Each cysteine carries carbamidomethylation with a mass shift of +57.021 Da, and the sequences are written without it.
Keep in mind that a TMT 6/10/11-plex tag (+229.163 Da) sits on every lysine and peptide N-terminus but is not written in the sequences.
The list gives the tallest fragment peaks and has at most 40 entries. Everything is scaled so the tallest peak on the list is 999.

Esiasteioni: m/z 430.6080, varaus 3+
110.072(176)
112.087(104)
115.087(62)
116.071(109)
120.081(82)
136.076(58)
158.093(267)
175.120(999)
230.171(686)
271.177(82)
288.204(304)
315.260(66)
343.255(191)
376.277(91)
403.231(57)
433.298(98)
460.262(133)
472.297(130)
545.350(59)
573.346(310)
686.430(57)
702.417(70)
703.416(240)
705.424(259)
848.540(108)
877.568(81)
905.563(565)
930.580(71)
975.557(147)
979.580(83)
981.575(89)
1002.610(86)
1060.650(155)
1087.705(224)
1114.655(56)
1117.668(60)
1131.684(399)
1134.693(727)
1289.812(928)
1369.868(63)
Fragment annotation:
175.120 → y1
288.204 → y2
848.540 → b4
905.563 → b5
1002.610 → b6
158.093 → y1-NH3
271.177 → y2-NH3
877.568 → a5
1289.812 → precursor
112.087 → imm(R-NH3)
120.081 → imm(F)
230.171 → whole tag
ID: FGGKGPIR - very strong, 98%
PTMs: only the fixed ones
Monoisotopic mass: 1288.8021 Da
Precursor mass error: +0.0 ppm
Cleavages seen: 4 of 7
Protein match: TBC1 domain family member 2A (TBC1D2, Q9BYX2)

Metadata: The biological material was derived from Homo sapiens. The digest was prepared with trypsin. Which instrument? Q Exactive HF-X. Processing: isotope clusters collapsed and converted to charge 1; other peaks left as measured.